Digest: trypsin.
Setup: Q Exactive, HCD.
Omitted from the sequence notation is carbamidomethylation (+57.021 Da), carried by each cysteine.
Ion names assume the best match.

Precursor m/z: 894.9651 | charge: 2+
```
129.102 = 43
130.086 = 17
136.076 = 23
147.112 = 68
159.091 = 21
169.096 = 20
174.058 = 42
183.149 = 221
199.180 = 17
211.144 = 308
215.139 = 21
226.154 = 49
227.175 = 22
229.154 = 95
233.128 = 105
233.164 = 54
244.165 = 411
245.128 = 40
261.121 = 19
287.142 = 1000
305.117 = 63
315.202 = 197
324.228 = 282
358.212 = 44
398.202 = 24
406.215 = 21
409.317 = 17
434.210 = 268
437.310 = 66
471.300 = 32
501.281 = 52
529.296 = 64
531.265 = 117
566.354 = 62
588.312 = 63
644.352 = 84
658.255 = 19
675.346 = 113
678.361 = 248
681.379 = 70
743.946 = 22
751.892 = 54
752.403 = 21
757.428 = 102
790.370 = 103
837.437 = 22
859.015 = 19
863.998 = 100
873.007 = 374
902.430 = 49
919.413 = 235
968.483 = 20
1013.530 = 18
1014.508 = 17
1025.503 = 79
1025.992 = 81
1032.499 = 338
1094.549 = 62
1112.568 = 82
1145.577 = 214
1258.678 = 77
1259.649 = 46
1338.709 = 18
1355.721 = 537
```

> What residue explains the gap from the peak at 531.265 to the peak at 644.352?
That is a gap of 113.087, so it matches leucine or isoleucine (L/I) (residue mass 113.084).

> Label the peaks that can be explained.
y1 147.112
y2 244.165
y3 315.202
y4 501.281
y5 588.312
y6 675.346
y7 790.370
y8 919.413
y9 1032.499
y10 1145.577
y11 1258.678
y12 1355.721
y12^2 678.361
y13^2 751.892
b1 174.058
b2 287.142
b3 434.210
b4 531.265
b5 644.352
b6 757.428
y1-H2O 129.102
y1-NH3 130.086
y2-H2O 226.154
a3 406.215
internal AP 169.096
internal PL-CO 183.149
internal LL-CO 199.180
internal PL 211.144
internal LL 227.175
internal FP 245.128
internal PLL 324.228
internal LFP 358.212
internal PLLL 437.310
internal PLLLE 566.354
internal PLLLED 681.379
W immonium 159.091

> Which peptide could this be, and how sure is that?
(+42.01)-MLFPLLLEDSSWAPK
Confidence: 99%

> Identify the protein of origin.
SHSP domain-containing protein (PSYICH_LOCUS5548, A0A9P0CRB6), residues 1 to 15.

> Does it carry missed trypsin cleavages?
The peptide contains none.

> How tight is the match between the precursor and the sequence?
The m/z calculates to 894.9657, so the error is -0.6 ppm.